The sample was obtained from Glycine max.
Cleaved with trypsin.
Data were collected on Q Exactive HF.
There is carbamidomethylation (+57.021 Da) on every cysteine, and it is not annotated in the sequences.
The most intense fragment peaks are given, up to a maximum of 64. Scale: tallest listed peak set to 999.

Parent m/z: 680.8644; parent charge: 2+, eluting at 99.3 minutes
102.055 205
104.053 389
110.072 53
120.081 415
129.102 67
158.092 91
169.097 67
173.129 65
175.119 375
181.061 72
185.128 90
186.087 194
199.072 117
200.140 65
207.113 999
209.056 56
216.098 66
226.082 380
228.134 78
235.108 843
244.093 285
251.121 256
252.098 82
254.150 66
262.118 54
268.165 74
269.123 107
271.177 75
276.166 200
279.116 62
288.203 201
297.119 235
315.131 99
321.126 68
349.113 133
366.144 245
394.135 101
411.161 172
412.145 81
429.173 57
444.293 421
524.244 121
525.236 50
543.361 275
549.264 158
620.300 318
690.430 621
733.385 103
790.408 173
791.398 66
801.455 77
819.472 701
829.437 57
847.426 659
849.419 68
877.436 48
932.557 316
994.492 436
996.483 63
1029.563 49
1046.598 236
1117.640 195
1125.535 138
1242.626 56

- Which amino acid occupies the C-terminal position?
  Arginine (R)

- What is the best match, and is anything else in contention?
  ENANLEFVGVIR (99%)

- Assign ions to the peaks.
  102.055 a_1; 120.081 Imm-F; 158.092 y_1-NH3; 175.119 y_1; 186.087 NA internal; 200.140 NL-CO internal; 216.098 a_2; 226.082 b_2-H2O; 228.134 NL internal; 244.093 b_2; 271.177 y_2-NH3; 288.203 y_2; 297.119 b_3-H2O; 315.131 b_3; 411.161 b_4-H2O; 412.145 b_4-NH3; 429.173 b_4; 444.293 y_4; 524.244 b_5-H2O; 525.236 b_5-NH3; 543.361 y_5; 690.430 y_6; 801.455 y_7-H2O; 819.472 y_7; 932.557 y_8; 1046.598 y_9; 1117.640 y_10